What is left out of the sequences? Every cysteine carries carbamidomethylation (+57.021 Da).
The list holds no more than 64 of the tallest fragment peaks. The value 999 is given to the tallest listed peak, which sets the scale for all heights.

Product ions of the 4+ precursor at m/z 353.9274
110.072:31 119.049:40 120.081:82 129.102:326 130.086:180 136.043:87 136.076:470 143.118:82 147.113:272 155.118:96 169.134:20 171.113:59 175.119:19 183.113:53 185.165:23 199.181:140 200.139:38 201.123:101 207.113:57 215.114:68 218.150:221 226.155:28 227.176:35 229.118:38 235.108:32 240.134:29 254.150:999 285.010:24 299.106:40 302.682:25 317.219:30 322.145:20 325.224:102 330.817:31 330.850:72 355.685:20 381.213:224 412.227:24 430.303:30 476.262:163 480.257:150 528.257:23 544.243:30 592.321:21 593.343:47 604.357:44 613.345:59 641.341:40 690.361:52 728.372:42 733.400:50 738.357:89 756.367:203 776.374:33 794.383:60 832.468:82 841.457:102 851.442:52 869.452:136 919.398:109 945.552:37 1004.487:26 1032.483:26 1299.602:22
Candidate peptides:
- LDHKFDLM[Dioxidation]YAK | 90%
Chemical formula: C64H97N15O19S; Precursor error: -0.1 ppm; Matched intensity: 50%; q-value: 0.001; Observed mass: 1411.680 Da; Stretches of unproven order: H3-F5
Fragment ions: imm H 110.072; imm F 120.081; y1-H2O 129.102; y1-NH3 130.086; imm Y 136.076; y1 147.113; y2-H2O 200.139; a2 201.123; y2 218.150; b2 229.118; y3 381.213; b4-H2O 476.262; internal DHKF 528.257; y4 544.243; a5 613.345; b5 641.341; a6 728.372; b6-H2O 738.357; b6 756.367; a7 841.457; b7-H2O 851.442; b7 869.452; a8 1004.487; b8 1032.483; y10 1299.602

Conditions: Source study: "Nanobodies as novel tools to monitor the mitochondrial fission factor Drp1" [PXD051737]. Organism(s): Homo sapiens. Sample conditions: strain: HEK293; material: cell lysate pull-down (bound fraction); extract: nanotrap immunoprecipitation. The digest was prepared with trypsin. The experiment used Q Exactive HF as its mass spectrometer. Charge deconvolution was applied to those fragments whose charge was readable.